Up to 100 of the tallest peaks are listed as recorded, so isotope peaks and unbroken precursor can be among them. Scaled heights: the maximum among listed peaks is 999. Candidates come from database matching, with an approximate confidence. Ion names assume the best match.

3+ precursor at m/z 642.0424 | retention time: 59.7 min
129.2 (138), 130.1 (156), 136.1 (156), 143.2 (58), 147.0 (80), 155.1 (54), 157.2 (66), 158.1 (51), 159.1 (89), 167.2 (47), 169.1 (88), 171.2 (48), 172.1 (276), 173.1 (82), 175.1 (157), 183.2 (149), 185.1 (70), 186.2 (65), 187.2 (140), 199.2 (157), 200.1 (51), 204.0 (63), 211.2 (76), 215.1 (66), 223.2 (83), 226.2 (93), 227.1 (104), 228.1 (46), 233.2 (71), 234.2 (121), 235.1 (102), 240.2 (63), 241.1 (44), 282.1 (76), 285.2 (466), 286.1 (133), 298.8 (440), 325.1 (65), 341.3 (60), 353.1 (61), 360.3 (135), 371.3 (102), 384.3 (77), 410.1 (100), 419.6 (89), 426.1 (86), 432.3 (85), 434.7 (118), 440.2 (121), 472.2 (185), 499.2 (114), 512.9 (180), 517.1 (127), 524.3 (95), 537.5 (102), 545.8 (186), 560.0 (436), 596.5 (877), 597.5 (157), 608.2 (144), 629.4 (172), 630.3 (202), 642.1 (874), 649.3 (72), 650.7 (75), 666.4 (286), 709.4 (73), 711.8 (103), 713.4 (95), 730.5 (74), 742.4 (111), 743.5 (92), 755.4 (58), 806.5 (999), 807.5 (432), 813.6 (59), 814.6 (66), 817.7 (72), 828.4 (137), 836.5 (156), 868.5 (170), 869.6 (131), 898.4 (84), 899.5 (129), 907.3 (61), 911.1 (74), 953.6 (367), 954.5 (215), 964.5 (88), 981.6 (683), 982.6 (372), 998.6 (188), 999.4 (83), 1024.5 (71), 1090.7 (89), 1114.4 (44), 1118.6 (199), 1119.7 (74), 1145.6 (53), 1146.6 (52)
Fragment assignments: 157.2 [y1-H2O+], 175.1 [y1+], 187.2 [a2+], 298.8 [y6++], 371.3 [b3+], 384.3 [y4-H2O+], 434.7 [b8++], 472.2 [y9++], 499.2 [y5+], 560.0 [b10++], 596.5 [y6+], 597.5 [y6+ isotope], 608.2 [y12++ or b11++], 709.4 [y7+], 713.4 [b13++], 806.5 [y8+], 807.5 [y8+ isotope], 868.5 [b8+], 981.6 [b9+], 982.6 [b9+ isotope], 1118.6 [b10+], 1119.7 [b10+ isotope]
Sequence: TLRIPETGLHPLPPGLGR - firm
Molecular formula: C87H146N26O23 | Species: Mycolicibacterium smegmatis | Neutral mass: 1923.105 Da | Order not fixed by the main ion series: T1-R3, I4-G8, P14-G17

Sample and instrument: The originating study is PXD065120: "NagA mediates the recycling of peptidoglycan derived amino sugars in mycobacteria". The sample was taken from Mycolicibacterium smegmatis. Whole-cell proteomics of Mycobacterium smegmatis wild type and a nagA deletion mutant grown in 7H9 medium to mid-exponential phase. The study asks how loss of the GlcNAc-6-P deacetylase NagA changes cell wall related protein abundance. The sample: material: whole cells; medium: Middlebrook 7H9; time: mid-exponential phase (OD600 0.8); genotype: wild type. Enzymatic digestion was performed using trypsin. Recorded on Orbitrap Fusion. Expect fragment mass errors of up to 0.5 m/z.